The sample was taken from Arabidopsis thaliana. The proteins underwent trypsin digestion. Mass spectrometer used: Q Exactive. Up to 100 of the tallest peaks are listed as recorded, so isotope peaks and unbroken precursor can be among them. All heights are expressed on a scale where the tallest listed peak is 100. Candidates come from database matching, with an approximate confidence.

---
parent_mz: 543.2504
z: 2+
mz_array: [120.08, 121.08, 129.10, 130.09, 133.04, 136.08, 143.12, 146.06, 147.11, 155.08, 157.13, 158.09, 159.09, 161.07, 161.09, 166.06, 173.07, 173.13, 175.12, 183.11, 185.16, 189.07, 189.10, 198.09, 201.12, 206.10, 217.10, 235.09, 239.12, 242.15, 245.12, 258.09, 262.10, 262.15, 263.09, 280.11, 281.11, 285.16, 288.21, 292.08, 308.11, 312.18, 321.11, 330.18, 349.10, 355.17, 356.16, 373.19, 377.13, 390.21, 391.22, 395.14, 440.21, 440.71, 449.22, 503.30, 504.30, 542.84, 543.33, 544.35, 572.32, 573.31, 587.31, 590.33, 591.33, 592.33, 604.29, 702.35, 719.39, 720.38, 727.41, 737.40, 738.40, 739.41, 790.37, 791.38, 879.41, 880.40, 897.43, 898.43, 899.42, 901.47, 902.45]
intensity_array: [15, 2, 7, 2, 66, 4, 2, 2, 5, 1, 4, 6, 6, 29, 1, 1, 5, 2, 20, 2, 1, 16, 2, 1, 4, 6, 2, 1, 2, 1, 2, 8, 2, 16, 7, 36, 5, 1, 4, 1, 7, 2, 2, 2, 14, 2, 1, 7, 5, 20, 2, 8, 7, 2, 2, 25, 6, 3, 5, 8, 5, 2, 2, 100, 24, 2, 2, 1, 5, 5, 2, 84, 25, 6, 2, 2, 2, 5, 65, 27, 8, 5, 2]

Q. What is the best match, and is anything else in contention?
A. GMC[+57.0215]FSLQSR
Assignment confidence: confident

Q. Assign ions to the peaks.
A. 590.33 y5, 737.40 y6, 133.04 C(cam) immonium, 897.43 y7, 280.11 internal C[+57.0215]F-CO, 161.07 a2, 898.43 y7 iso1, 738.40 y6 iso1, 503.30 y4, 591.33 y5 iso1, 390.21 y3, 175.12 y1, 262.15 y2, 189.07 b2, 120.08 F immonium, 349.10 b3, 373.19 y3-NH3, 308.11 internal C[+57.0215]F, 440.21 y7-H2O(2+), 504.30 y4 iso1, 739.41 y6 iso2, 158.09 y1-NH3, 720.38 y6-NH3, 880.40 y7-NH3, 719.39 y6-H2O, 572.32 y5-H2O, 281.11 internal C[+57.0215]F-CO iso1, 201.12 internal SL, 173.13 internal SL-CO, 321.11 a3, 592.33 y5 iso2, 245.12 y2-NH3, 391.22 y3 iso1, 440.71 y7-H2O(2+) iso1, 879.41 y7-H2O, 573.31 y5-NH3, 121.08 F immonium iso1, 449.22 y7(2+), 183.11 internal SL-H2O, 242.15 internal LQ, 292.08 internal MC[+57.0215]